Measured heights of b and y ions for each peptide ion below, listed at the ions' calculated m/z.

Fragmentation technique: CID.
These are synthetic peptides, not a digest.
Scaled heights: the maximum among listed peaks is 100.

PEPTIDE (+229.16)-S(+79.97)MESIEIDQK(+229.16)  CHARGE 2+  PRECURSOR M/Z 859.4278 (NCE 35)
376.276 | 16.00 [y1+]
397.169 | 8.00 [b1+]
487.790 | 21.00 [y6++]
504.334 | 100.00 [y2+]
531.306 | 3.00 [y7++]
619.361 | 21.00 [y3+]
657.252 | 18.99 [b3+]
732.445 | 33.01 [y4+]
744.284 | 4.00 [b4+]
861.488 | 2.00 [y5+]
974.572 | 15.00 [y6+]
986.410 | 13.00 [b6+]
1061.604 | 30.00 [y7+]
1099.494 | 11.00 [b7+]
1190.647 | 10.00 [y8+]
1214.521 | 50.00 [b8+]
1321.687 | 17.00 [y9+]
1342.580 | 6.00 [b9+]

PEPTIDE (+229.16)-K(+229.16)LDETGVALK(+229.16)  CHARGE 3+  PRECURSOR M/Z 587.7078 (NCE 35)
280.702 | 3.00 [y3++]
294.218 | 3.00 [b1++]
350.760 | 4.00 [b2++]
376.276 | 22.00 [y1+]
408.273 | 100.00 [b3++]
409.271 | 35.01 [y6++]
472.794 | 31.01 [b4++]
473.792 | 2.00 [y7++]
489.360 | 24.00 [y2+]
523.318 | 21.00 [b5++]
551.829 | 36.01 [b6++]
560.397 | 41.99 [y3+]
601.363 | 37.01 [b7++]
636.882 | 52.98 [b8++]
659.465 | 8.00 [y4+]
693.424 | 16.00 [b9++]
716.487 | 14.00 [y5+]
815.539 | 4.00 [b3+]
817.534 | 14.00 [y6+]
944.582 | 2.00 [b4+]
946.577 | 28.00 [y7+]
1045.629 | 1.00 [b5+]
1061.604 | 2.00 [y8+]
1102.651 | 2.00 [b6+]
1174.688 | 2.00 [y9+]
1201.719 | 1.00 [b7+]
1272.756 | 1.00 [b8+]

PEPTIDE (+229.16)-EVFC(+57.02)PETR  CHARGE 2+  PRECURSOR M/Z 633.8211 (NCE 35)
276.167 | 77.98 [y2+]
331.650 | 9.00 [y5++]
359.213 | 29.00 [b1+]
458.281 | 22.00 [b2+]
502.262 | 12.00 [y4+]
605.350 | 23.00 [b3+]
662.293 | 10.00 [y5+]
765.380 | 56.01 [b4+]
809.361 | 26.00 [y6+]
862.433 | 2.00 [b5+]
908.429 | 30.00 [y7+]
991.476 | 100.00 [b6+]
1092.523 | 10.00 [b7+]

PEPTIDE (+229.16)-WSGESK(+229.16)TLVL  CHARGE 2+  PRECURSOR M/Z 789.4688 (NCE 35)
416.250 | 6.00 [b1+]
503.282 | 3.00 [b2+]
560.303 | 1.00 [b3+]
567.321 | 11.00 [b6++]
617.845 | 30.00 [b7++]
674.387 | 83.01 [b8++]
689.346 | 9.00 [b4+]
723.922 | 100.00 [b9++]
776.378 | 1.00 [b5+]
802.560 | 2.00 [y5+]
889.592 | 8.00 [y6+]
1018.635 | 1.00 [y7+]
1075.656 | 5.00 [y8+]
1162.688 | 12.00 [y9+]

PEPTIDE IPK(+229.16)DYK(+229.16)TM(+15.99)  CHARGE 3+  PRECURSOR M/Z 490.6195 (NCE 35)
166.053 | 6.16 [y1+]
211.144 | 3.08 [b2+]
267.101 | 21.54 [y2+]
284.705 | 6.16 [b3++]
312.683 | 3.08 [y3++]
342.218 | 26.16 [b4++]
394.215 | 10.77 [y4++]
423.750 | 21.54 [b5++]
451.728 | 24.62 [y5++]
568.402 | 7.69 [b3+]
602.379 | 100.00 [b6++]
624.359 | 32.31 [y3+]
630.357 | 30.77 [y6++]
652.903 | 40.01 [b7++]
678.883 | 52.33 [y7++]
683.429 | 10.77 [b4+]
787.422 | 12.31 [y4+]
902.449 | 3.08 [y5+]

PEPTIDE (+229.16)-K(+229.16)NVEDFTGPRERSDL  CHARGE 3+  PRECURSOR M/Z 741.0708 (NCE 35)
351.239 | 3.03 [b2++]
400.773 | 6.06 [b3++]
465.244 | 9.09 [y8++]
490.262 | 9.09 [y4+]
515.767 | 6.06 [y9++]
522.808 | 39.39 [b5++]
587.428 | 6.06 [b1+]
589.302 | 93.93 [y10++]
596.342 | 6.06 [b6++]
619.305 | 3.03 [y5+]
646.866 | 24.24 [b7++]
675.377 | 9.09 [b8++]
701.471 | 6.06 [b2+]
723.903 | 3.03 [b9++]
760.871 | 3.03 [y13++]
800.539 | 3.03 [b3+]
801.954 | 6.06 [b10++]
866.475 | 21.21 [b11++]
872.458 | 6.06 [y7+]
929.582 | 24.24 [b4+]
1044.609 | 100.00 [b5+]
1045.555 | 45.45 [b14++]
1177.596 | 3.03 [y10+]

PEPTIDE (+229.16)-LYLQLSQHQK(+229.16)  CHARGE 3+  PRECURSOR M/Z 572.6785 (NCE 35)
321.200 | 31.42 [y3++]
343.254 | 7.14 [b1+]
376.276 | 100.00 [y1+]
428.746 | 5.71 [y5++]
485.288 | 15.71 [y6++]
504.334 | 68.55 [y2+]
506.318 | 25.71 [b2+]
549.317 | 17.14 [y7++]
605.859 | 8.57 [y8++]
606.851 | 27.15 [b8++]
619.402 | 31.42 [b3+]
641.393 | 91.41 [y3+]
670.880 | 42.85 [b9++]
687.391 | 12.85 [y9++]
747.460 | 45.70 [b4+]
769.452 | 5.71 [y4+]
856.484 | 15.71 [y5+]
860.544 | 14.28 [b5+]
947.576 | 12.85 [b6+]
969.568 | 4.28 [y6+]
1075.635 | 18.57 [b7+]

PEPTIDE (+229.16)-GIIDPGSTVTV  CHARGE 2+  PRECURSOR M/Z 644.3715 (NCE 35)
219.134 | 33.32 [y2+]
287.192 | 12.12 [b1+]
400.276 | 18.19 [b2+]
419.250 | 3.03 [y4+]
513.360 | 24.24 [b3+]
563.304 | 6.06 [y6+]
628.387 | 39.39 [b4+]
660.356 | 24.24 [y7+]
775.383 | 15.15 [y8+]
782.461 | 6.06 [b6+]
869.493 | 12.12 [b7+]
888.467 | 9.09 [y9+]
970.541 | 21.21 [b8+]
1069.609 | 100.00 [b9+]

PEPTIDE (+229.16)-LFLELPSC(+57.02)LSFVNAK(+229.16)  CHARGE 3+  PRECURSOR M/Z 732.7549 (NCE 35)
330.716 | 1.12 [y4++]
343.254 | 50.55 [b1+]
376.276 | 57.27 [y1+]
404.250 | 2.25 [y5++]
447.313 | 31.46 [y2+]
490.323 | 62.92 [b2+]
504.308 | 2.25 [y7++]
561.356 | 91.00 [y3+]
584.323 | 3.37 [y8++]
603.407 | 100.00 [b3+]
627.839 | 2.25 [y9++]
660.424 | 57.27 [y4+]
676.366 | 32.58 [y10++]
797.429 | 2.25 [y12++]
807.493 | 17.98 [y5+]
845.533 | 80.91 [b5+]
853.971 | 2.25 [y13++]
894.525 | 19.10 [y6+]
927.505 | 1.12 [y14++]
942.586 | 3.37 [b6+]
1007.609 | 3.37 [y7+]
1029.618 | 3.37 [b7+]
1189.649 | 5.62 [b8+]
1254.671 | 1.12 [y9+]
1302.733 | 5.62 [b9+]
1389.765 | 2.25 [b10+]

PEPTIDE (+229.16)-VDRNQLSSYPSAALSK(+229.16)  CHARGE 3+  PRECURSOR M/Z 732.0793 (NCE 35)
300.687 | 2.00 [b3++]
329.239 | 2.00 [b1+]
357.708 | 3.00 [b4++]
376.276 | 18.01 [y1+]
421.738 | 7.00 [b5++]
444.266 | 13.00 [b2+]
451.779 | 11.00 [y7++]
463.308 | 64.01 [y2+]
478.280 | 7.00 [b6++]
521.796 | 13.00 [b7++]
533.311 | 4.00 [y8++]
565.312 | 46.00 [b8++]
576.392 | 50.00 [y3+]
600.367 | 1.00 [b3+]
646.843 | 68.02 [b9++]
647.429 | 93.99 [y4+]
676.885 | 1.00 [y11++]
695.370 | 20.00 [b10++]
714.410 | 3.00 [b4+]
718.466 | 18.01 [y5+]
738.886 | 14.00 [b11++]
774.404 | 56.98 [b12++]
797.936 | 1.00 [y13++]
805.498 | 27.00 [y6+]
809.923 | 91.02 [b13++]
842.468 | 2.00 [b5+]
866.465 | 48.00 [b14++]
875.986 | 28.00 [y14++]
902.551 | 100.00 [y7+]
909.981 | 17.00 [b15++]
933.500 | 9.00 [y15++]
955.552 | 5.00 [b6+]
1042.584 | 4.00 [b7+]
1065.614 | 5.00 [y8+]
1129.616 | 8.00 [b8+]
1152.646 | 4.00 [y9+]
1239.678 | 4.00 [y10+]
1292.680 | 27.00 [b9+]